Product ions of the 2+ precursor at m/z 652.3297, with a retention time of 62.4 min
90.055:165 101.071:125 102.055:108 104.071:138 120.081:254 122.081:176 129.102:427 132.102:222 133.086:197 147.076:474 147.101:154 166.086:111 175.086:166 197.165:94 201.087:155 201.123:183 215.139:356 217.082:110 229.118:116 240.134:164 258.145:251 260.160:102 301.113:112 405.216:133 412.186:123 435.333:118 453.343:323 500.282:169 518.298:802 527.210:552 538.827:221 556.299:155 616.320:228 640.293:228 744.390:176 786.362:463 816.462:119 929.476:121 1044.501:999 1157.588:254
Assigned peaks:
mz,ion
90.055,y1 +A
147.076,y2 +G
260.160,y3 +I
786.362,y8
258.145,b2 +KE
405.216,b3 +F
518.298,b4 +L
744.390,b6 +PE
929.476,b8 +GQ
1044.501,b9 +D
1157.588,b10 +I
240.134,b2-H2O
500.282,b4-H2O
201.123,DI-CO internal
229.118,DI internal
301.113,GQD internal
412.186,PEGQ internal
527.210,PEGQD internal
640.293,PEGQDI internal
101.071,immonium Q
102.055,immonium E
120.081,immonium F
First choice: KEFLPEGQDIGA
Match probability: 0.99
Other possibilities: -
Mods: none; Precursor mass error: -0.6 ppm; Explained intensity: 64%; Order not fixed by the main ion series: K1-E2, P5-E6, G7-Q8

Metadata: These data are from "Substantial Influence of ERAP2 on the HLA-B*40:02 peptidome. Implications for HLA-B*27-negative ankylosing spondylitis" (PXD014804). Biological source: Homo sapiens. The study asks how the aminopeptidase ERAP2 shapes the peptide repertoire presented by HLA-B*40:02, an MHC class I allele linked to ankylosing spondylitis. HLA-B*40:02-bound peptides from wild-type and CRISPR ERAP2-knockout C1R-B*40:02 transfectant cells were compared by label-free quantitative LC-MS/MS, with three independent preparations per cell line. Sample details: strain: HMy2.C1R transfected with HLA-B*40:02; material: B lymphoblastoid cells; extract: HLA class I-bound peptides (W6/32 immunoaffinity, acid elution). Note that the peptides were measured with no protease digestion. Note that the data were acquired on Q Exactive with HCD fragmentation.